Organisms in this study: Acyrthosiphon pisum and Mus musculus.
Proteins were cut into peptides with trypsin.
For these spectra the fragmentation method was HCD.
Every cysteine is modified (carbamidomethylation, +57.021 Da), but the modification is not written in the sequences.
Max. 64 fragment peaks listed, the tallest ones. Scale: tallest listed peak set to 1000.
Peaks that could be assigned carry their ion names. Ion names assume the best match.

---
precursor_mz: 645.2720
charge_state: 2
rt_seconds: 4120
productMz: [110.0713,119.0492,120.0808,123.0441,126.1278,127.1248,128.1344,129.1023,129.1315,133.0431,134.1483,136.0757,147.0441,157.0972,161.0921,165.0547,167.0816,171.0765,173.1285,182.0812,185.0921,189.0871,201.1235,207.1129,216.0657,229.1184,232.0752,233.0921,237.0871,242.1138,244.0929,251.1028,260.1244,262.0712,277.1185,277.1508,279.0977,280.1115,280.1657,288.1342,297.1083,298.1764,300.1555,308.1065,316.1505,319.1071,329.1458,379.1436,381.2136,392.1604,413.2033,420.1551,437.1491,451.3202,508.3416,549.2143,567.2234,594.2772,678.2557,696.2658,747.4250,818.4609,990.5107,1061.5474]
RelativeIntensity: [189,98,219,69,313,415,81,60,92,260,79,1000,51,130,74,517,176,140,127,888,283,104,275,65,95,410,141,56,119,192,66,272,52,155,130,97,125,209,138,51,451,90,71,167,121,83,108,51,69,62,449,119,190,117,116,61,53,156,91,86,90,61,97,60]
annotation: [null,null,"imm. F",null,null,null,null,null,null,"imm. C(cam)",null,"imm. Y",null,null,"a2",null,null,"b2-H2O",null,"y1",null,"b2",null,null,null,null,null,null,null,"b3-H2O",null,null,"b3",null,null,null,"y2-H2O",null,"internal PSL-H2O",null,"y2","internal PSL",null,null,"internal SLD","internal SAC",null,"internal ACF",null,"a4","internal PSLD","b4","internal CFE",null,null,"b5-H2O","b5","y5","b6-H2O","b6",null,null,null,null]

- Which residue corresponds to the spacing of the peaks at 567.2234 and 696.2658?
  The separation is 129.0424, consistent with glutamate (E) at residue mass 129.0426.

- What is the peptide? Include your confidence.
  TSACFEPSLDY (near certain)